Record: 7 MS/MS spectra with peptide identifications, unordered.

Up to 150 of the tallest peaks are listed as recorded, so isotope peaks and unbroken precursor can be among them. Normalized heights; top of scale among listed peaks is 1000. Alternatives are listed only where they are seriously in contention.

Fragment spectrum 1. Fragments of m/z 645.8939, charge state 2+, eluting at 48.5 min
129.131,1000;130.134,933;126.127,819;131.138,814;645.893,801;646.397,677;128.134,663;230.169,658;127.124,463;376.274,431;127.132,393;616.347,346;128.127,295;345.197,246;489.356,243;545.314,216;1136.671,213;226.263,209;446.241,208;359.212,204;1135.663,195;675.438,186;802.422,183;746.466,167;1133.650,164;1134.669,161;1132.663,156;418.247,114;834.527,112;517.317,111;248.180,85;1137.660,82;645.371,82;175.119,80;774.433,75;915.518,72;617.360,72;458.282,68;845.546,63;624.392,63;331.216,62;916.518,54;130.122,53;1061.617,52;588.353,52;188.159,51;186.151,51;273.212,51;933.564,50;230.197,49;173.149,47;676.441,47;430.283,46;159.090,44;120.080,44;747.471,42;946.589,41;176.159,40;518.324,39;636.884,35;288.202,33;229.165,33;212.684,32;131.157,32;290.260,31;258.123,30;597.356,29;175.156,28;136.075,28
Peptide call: (+229.16)-DTVAWLK(+229.16)
Est. probability: 99%
Mods: a TMT 6/10/11-plex tag on the N-terminus and a TMT 6/10/11-plex tag on K7
Backbone bonds with an ion: 6 of 6
Peak annotations:
ion	m/z
reporter ion	126.127
reporter ion	127.124
reporter ion	127.132
reporter ion	128.127
reporter ion	128.134
reporter ion	129.131
reporter ion	130.134
reporter ion	131.138
immonium W	159.090
cleaved tag	230.169
internal-AW	258.123
b1	345.197
y1	376.274
a2	418.247
b2	446.241
y2	489.356
a3	517.317
a3 isotope	518.324
b3	545.314
a4	588.353
b4	616.347
precursor-H2O(2+)	636.884
precursor(2+)	645.893
precursor(2+) isotope	646.397
y3	675.438
y3 isotope	676.441
y4	746.466
y4 isotope	747.471
a5	774.433
b5	802.422
y5	845.546
b6	915.518
b6 isotope	916.518
y6	946.589

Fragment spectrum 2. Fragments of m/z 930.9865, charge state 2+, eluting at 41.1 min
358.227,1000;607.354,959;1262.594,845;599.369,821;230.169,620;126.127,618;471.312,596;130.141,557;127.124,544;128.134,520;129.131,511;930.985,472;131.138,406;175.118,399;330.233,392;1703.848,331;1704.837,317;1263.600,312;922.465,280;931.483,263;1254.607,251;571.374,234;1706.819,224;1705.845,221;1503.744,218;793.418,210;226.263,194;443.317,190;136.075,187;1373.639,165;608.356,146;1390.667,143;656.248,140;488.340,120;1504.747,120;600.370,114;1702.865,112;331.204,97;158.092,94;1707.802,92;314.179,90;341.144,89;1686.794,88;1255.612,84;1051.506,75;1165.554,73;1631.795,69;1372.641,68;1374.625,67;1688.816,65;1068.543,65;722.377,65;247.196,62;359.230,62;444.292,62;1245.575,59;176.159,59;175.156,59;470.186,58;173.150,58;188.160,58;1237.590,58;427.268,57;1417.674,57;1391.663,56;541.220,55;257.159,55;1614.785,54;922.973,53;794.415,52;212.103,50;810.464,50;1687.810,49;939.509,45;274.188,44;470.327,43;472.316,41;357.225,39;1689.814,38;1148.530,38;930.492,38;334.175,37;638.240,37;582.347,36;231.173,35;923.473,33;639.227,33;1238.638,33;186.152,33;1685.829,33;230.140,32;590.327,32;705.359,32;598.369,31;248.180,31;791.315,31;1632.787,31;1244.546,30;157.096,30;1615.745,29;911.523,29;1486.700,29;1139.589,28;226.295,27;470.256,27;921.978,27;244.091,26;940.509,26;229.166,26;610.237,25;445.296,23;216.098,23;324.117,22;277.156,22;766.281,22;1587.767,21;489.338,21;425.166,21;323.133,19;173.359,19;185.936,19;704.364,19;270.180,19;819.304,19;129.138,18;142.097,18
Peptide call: (+229.16)-QLQPNEEADYLGVR
Est. probability: 99%
Mods: a TMT 6/10/11-plex tag on the N-terminus
Backbone bonds with an ion: 13 of 13
Peak annotations:
ion	m/z
reporter ion	126.127
reporter ion	127.124
reporter ion	128.134
reporter ion	129.131
reporter ion	129.138
reporter ion	130.141
reporter ion	131.138
immonium Y	136.075
internal-GV	157.096
y1-NH3	158.092
y1	175.118
internal-PN	212.103
internal-NE-CO	216.098
cleaved tag	230.169
cleaved tag isotope	231.173
internal-NE	244.091
y2-NH3	257.159
internal-LGV	270.180
y2	274.188
internal-YL	277.156
y3-NH3	314.179
internal-PNE-H2O	323.133
a1	330.233
y3	331.204
internal-YLG	334.175
internal-PNE	341.144
b1	358.227
b1 isotope	359.230
y4-NH3	427.268
a2	443.317
y4	444.292
y4 isotope	445.296
internal-PNEE	470.186
b2	471.312
b2 isotope	472.316
internal-PNEEA	541.220
a3	571.374
b3-NH3	582.347
y5-NH3	590.327
b3	599.369
b3 isotope	600.370
y5	607.354
y5 isotope	608.356
internal-PNEEAD	656.248
y6-H2O	704.364
y6-NH3	705.359
y6	722.377
y7	793.418
y7 isotope	794.415
b5	810.464
precursor-H2O(2+)	921.978
y8	922.465
y8 isotope	923.473
precursor(2+)	930.985
precursor(2+) isotope	931.483
b6	939.509
b6 isotope	940.509
y9	1051.506
b7	1068.543
b8	1139.589
y10-NH3	1148.530
y10	1165.554
b9-NH3	1237.590
y11-NH3	1245.575
b9	1254.607
b9 isotope	1255.612
y11	1262.594
y11 isotope	1263.600
y12-H2O	1372.641
y12-NH3	1373.639
y12	1390.667
y12 isotope	1391.663
b10	1417.674
y13-NH3	1486.700
y13	1503.744
y13 isotope	1504.747
b12	1587.767

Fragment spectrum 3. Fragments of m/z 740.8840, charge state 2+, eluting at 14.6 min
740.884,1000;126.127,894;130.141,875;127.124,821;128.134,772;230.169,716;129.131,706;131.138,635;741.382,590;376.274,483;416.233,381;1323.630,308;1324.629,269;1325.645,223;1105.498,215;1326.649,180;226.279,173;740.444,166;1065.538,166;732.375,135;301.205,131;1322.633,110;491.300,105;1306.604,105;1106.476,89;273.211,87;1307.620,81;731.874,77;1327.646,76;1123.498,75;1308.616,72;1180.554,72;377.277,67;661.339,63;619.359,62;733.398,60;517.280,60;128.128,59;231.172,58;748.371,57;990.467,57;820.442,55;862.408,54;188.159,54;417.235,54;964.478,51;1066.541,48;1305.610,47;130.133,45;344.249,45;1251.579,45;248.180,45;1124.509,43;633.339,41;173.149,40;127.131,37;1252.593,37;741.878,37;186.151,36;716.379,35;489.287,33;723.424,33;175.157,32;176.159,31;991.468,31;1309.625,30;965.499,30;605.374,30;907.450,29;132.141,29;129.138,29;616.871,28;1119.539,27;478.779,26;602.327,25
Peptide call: (+229.16)-ADTGSSNQDK(+229.16)
Est. probability: 99%
Mods: a TMT 6/10/11-plex tag on the N-terminus and a TMT 6/10/11-plex tag on K10
Backbone bonds with an ion: 9 of 9
Peak annotations:
ion	m/z
reporter ion	126.127
reporter ion	127.124
reporter ion	127.131
reporter ion	128.128
reporter ion	128.134
reporter ion	129.131
reporter ion	129.138
reporter ion	130.133
reporter ion	130.141
reporter ion	131.138
reporter ion isotope	132.141
cleaved tag	230.169
cleaved tag isotope	231.172
a1	273.211
b1	301.205
y1	376.274
y1 isotope	377.277
b2	416.233
b2 isotope	417.235
a3	489.287
y2	491.300
b3	517.280
y3-NH3	602.327
y3	619.359
a5	633.339
b5	661.339
y4-NH3	716.379
precursor-H2O(2+)	731.874
precursor-NH3(2+)	732.375
y4	733.398
precursor(2+)	740.884
precursor(2+) isotope	741.382
precursor(2+) 2nd isotope	741.878
b6	748.371
y5	820.442
b7	862.408
y6	907.450
y7	964.478
b8	990.467
b8 isotope	991.468
y8	1065.538
y8 isotope	1066.541
b9	1105.498
y9	1180.554

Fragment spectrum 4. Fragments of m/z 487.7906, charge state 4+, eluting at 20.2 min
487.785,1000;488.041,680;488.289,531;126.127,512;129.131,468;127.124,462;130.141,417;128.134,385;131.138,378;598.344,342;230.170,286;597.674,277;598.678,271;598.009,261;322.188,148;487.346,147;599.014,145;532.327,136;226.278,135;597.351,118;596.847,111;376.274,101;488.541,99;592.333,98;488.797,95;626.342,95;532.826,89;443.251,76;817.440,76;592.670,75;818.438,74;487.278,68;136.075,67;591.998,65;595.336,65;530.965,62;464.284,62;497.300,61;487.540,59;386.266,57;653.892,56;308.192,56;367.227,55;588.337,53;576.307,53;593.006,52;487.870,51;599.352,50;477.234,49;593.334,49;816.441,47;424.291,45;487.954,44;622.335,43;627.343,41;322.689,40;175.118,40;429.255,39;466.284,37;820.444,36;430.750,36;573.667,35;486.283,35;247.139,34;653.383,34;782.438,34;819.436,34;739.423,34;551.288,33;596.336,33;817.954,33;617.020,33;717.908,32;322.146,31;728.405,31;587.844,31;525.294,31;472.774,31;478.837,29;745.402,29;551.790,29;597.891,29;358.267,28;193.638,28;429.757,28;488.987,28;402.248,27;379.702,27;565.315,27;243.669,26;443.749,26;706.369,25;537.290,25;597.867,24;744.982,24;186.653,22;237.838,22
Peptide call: (+229.16)-RQELESENK(+229.16)K(+229.16)
Est. probability: 99%
Mods: a TMT 6/10/11-plex tag on the N-terminus, a TMT 6/10/11-plex tag on K9 and a TMT 6/10/11-plex tag on K10
Backbone bonds with an ion: 7 of 9
Peak annotations:
ion	m/z
reporter ion	126.127
reporter ion	127.124
reporter ion	128.134
reporter ion	129.131
reporter ion	130.141
reporter ion	131.138
b1(2+)	193.638
cleaved tag	230.170
b3(2+)	322.188
b3(2+) isotope	322.689
y1	376.274
b1	386.266
y3(2+)	424.291
b5(2+)	443.251
b5(2+) isotope	443.749
precursor(4+)	487.785
b2-NH3	497.300
y5(2+)	532.327
y5(2+) isotope	532.826
b7(2+)	551.288
b7(2+) isotope	551.790
y6-H2O(2+)	587.844
y6-NH3(2+)	588.337
y6(2+)	596.847
y6(2+) isotope	597.351
b3-NH3	626.342
b3-NH3 isotope	627.343
y7(2+)	653.383
y8(2+)	717.908
b4-NH3	739.423

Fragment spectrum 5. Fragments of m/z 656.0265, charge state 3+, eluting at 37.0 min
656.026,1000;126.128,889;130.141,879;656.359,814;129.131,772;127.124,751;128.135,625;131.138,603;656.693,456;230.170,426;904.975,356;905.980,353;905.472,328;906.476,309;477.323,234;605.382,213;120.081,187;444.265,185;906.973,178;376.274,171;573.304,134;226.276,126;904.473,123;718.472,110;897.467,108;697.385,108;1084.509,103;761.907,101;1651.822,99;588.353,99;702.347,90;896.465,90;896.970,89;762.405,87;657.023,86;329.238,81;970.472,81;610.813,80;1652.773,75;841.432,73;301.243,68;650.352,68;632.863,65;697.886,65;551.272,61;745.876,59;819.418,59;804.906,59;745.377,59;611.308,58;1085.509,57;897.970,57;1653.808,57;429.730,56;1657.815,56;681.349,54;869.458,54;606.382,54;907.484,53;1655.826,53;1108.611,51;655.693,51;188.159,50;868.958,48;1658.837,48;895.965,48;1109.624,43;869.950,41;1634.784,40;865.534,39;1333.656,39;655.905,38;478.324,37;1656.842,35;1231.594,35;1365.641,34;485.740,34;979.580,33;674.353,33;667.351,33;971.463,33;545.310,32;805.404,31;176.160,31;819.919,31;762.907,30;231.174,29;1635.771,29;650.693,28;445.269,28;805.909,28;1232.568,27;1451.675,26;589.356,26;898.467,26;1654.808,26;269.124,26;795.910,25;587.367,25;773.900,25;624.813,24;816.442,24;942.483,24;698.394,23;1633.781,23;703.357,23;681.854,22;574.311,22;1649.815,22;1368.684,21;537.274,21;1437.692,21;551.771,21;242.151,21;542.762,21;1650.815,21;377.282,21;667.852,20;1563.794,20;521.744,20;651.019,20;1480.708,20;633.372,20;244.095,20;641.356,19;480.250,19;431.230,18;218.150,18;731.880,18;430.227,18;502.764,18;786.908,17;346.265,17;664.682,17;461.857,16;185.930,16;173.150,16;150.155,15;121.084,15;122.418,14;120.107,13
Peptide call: (+229.16)-VDEERENFLQTK(+229.16)
Est. probability: 99%
Mods: a TMT 6/10/11-plex tag on the N-terminus and a TMT 6/10/11-plex tag on K12
Backbone bonds with an ion: 11 of 11
Peak annotations:
ion	m/z
immonium F	120.081
immonium F isotope	121.084
reporter ion	126.128
reporter ion	127.124
reporter ion	128.135
reporter ion	129.131
reporter ion	130.141
reporter ion	131.138
cleaved tag	230.170
cleaved tag isotope	231.174
internal-LQ	242.151
a1	301.243
b1	329.238
y1	376.274
b5(2+)	429.730
b5(2+) isotope	430.227
b2	444.265
b2 isotope	445.269
y2	477.323
y2 isotope	478.324
b6-NH3(2+)	485.740
b7-NH3(2+)	542.762
a3	545.310
b7(2+)	551.272
b7(2+) isotope	551.771
b3	573.304
b3 isotope	574.311
y3-H2O	587.367
y3-NH3	588.353
y3-NH3 isotope	589.356
y3	605.382
y3 isotope	606.382
y8(2+)	632.863
precursor-NH3(3+)	650.352
precursor-NH3(3+) isotope	650.693
precursor(3+)	656.026
precursor(3+) isotope	656.359
precursor(3+) 2nd isotope	656.693
precursor(3+) 3rd isotope	657.023
a4	674.353
b9(2+)	681.349
b9(2+) isotope	681.854
y9(2+)	697.385
y9(2+) isotope	697.886
b4	702.347
b4 isotope	703.357
y4	718.472
b10(2+)	745.377
b10(2+) isotope	745.876
y10(2+)	761.907
y10(2+) isotope	762.405
y10(2+) 2nd isotope	762.907
y11(2+)	819.418
y11(2+) isotope	819.919
b5-NH3	841.432
y5	865.534
b6-NH3	970.472
y6	979.580
b7-NH3	1084.509
b7-NH3 isotope	1085.509
y7	1108.611
y7 isotope	1109.624

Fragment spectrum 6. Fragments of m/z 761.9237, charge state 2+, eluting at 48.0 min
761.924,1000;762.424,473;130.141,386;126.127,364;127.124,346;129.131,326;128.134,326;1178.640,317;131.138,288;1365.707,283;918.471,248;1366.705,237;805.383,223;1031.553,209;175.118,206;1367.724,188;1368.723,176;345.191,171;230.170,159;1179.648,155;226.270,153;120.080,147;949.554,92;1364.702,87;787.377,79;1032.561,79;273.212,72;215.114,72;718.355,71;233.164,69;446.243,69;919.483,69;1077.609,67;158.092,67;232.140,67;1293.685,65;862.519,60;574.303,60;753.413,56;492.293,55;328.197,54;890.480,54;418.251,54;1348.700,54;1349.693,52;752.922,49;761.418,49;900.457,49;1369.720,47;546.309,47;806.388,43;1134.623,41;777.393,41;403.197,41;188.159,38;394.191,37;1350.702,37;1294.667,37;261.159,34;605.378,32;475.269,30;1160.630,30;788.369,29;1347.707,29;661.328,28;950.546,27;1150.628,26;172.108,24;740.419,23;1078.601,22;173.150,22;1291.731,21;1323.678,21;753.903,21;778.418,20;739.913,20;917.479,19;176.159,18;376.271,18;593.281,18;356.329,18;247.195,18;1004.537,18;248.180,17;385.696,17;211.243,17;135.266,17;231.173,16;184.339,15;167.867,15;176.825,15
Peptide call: (+229.16)-DTQSGSLLFIGR
Est. probability: 99%
Mods: a TMT 6/10/11-plex tag on the N-terminus
Backbone bonds with an ion: 11 of 11
Peak annotations:
ion	m/z
immonium F	120.080
reporter ion	126.127
reporter ion	127.124
reporter ion	128.134
reporter ion	129.131
reporter ion	130.141
reporter ion	131.138
y1-NH3	158.092
y1	175.118
y2-NH3	215.114
cleaved tag	230.170
cleaved tag isotope	231.173
y2	232.140
internal-LF-CO	233.164
internal-LF	261.159
y3-NH3	328.197
b1	345.191
a2	418.251
b2	446.243
y9(2+)	475.269
y4	492.293
a3	546.309
b3	574.303
y5	605.378
b4	661.328
b5	718.355
precursor-H2O(2+)	752.922
precursor-NH3(2+)	753.413
precursor(2+)	761.924
precursor(2+) isotope	762.424
a6	777.393
b6-H2O	787.377
b6-NH3	788.369
b6	805.383
b6 isotope	806.388
y8	862.519
a7	890.480
b7-H2O	900.457
b7	918.471
b7 isotope	919.483
y9	949.554
b8	1031.553
b8 isotope	1032.561
y10	1077.609
a9	1150.628
b9-H2O	1160.630
b9	1178.640
b9 isotope	1179.648
b10	1291.731

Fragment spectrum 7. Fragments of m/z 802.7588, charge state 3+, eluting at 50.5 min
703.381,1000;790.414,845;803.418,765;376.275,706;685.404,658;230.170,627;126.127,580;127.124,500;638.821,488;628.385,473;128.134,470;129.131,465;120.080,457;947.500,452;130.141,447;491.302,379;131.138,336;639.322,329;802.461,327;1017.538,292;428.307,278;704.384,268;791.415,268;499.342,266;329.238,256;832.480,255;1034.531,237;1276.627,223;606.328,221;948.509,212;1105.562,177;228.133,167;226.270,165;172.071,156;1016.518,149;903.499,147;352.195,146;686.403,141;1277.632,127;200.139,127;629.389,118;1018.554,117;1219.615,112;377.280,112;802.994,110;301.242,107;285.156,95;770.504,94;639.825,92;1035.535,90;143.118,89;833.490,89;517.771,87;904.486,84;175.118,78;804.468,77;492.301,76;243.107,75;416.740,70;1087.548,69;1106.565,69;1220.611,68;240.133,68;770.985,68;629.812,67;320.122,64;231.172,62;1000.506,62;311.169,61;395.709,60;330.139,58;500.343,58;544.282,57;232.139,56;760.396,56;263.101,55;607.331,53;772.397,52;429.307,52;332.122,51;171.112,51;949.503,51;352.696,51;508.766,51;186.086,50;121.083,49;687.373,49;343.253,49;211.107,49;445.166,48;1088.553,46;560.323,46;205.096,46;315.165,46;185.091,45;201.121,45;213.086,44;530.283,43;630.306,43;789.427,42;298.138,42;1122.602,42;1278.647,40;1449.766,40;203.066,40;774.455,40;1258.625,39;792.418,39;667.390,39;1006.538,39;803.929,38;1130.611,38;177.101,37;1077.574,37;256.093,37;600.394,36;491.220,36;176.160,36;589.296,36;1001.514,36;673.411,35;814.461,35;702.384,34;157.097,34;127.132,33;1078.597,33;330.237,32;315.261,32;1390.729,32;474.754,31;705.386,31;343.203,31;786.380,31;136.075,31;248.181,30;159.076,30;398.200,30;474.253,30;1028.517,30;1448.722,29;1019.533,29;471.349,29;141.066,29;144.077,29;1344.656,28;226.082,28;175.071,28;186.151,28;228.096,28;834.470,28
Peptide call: (+229.16)-VVAEGFDSANGINISPDDK(+229.16)
Est. probability: 99%
Mods: a TMT 6/10/11-plex tag on the N-terminus and a TMT 6/10/11-plex tag on K19
Backbone bonds with an ion: 18 of 18
Peak annotations:
ion	m/z
immonium F	120.080
immonium F isotope	121.083
reporter ion	126.127
reporter ion	127.124
reporter ion	127.132
reporter ion	128.134
reporter ion	129.131
reporter ion	130.141
reporter ion	131.138
internal-SA-H2O	141.066
internal-VA-CO	143.118
internal-NG-CO	144.077
internal-SP-CO	157.097
internal-SA	159.076
internal-VA	171.112
internal-NG	172.071
internal-DS-CO	175.071
internal-GF-CO	177.101
internal-SP	185.091
internal-AN	186.086
internal-IN-CO	200.139
internal-IS	201.121
internal-DS	203.066
internal-GF	205.096
internal-PD	213.086
internal-IN	228.133
cleaved tag	230.170
cleaved tag isotope	231.172
internal-ANG	243.107
internal-FD	263.101
internal-NGI	285.156
a1	301.242
internal-NIS	315.165
internal-GFD	320.122
b1	329.238
internal-SANG	330.139
y4(2+)	352.195
y4(2+) isotope	352.696
y1	376.275
y1 isotope	377.280
y5(2+)	395.709
b2	428.307
b2 isotope	429.307
a3	471.349
y2	491.302
y2 isotope	492.301
b3	499.342
b3 isotope	500.343
y3-NH3	589.296
a4	600.394
y3	606.328
y3 isotope	607.331
b4	628.385
b4 isotope	629.389
b5-H2O	667.390
b5	685.404
b5 isotope	686.403
y4	703.381
y4 isotope	704.384
y4 2nd isotope	705.386
y5-H2O	772.397
y5	790.414
y5 isotope	791.415
y5 2nd isotope	792.418
b6-H2O	814.461
b6	832.480
b6 isotope	833.490
y6	903.499
b7	947.500
b7 isotope	948.509
y7-NH3	1000.506
y7-NH3 isotope	1001.514
a8	1006.538
b8-H2O	1016.518
y7	1017.538
b8	1034.531
b8 isotope	1035.535
a9	1077.574
b9-H2O	1087.548
b9-H2O isotope	1088.553
b9	1105.562
b9 isotope	1106.565
y8	1130.611
b10	1219.615
b10 isotope	1220.611
b11-H2O	1258.625
b11	1276.627
b11 isotope	1277.632

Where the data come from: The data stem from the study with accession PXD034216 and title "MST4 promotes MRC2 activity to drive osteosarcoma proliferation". This one is from Homo sapiens. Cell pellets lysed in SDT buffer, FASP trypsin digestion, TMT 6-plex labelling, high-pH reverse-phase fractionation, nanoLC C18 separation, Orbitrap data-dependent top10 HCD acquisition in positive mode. Sample details: strain: SaOS-2; material: osteosarcoma cells; tmt mix: MST4 overexpression and empty vector control, three replicates each. The protease used was trypsin. The instrument was Orbitrap Fusion, and the fragmentation method was HCD.